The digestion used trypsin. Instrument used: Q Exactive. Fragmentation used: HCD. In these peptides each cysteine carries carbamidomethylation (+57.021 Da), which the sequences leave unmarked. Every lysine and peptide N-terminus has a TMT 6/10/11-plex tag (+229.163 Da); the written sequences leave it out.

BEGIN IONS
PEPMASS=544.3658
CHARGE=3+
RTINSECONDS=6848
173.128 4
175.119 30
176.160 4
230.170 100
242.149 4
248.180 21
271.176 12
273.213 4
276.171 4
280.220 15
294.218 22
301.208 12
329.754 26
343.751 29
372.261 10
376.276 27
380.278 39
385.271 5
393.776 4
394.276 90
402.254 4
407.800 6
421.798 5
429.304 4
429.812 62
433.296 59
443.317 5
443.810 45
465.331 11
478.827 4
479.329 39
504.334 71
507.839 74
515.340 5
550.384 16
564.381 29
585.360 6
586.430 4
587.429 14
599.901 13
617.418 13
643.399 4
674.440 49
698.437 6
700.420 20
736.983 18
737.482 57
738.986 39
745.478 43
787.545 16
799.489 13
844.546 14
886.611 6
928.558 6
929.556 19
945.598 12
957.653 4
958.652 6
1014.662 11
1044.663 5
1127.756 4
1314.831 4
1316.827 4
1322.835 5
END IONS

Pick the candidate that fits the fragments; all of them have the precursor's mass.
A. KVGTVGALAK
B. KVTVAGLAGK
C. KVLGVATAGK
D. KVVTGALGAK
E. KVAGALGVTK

B - KVTVAGLAGK.

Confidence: 99%
Ions assigned:
y1	376.276
y2	433.296
y3	504.334
y4	617.418
y5	674.440
y6	745.478
y7	844.546
y8	945.598
y9	1044.663
b1	587.429
b1++	294.218
b2++	343.751
b3	787.545
b3++	394.276
b4	886.611
b4++	443.810
b5	957.653
b5++	479.329
b6	1014.662
b6++	507.839
b7	1127.756
b7++	564.381
b8++	599.901
y8-NH3	928.558
b3-H2O++	385.271
int AGL	242.149
whole tag	230.170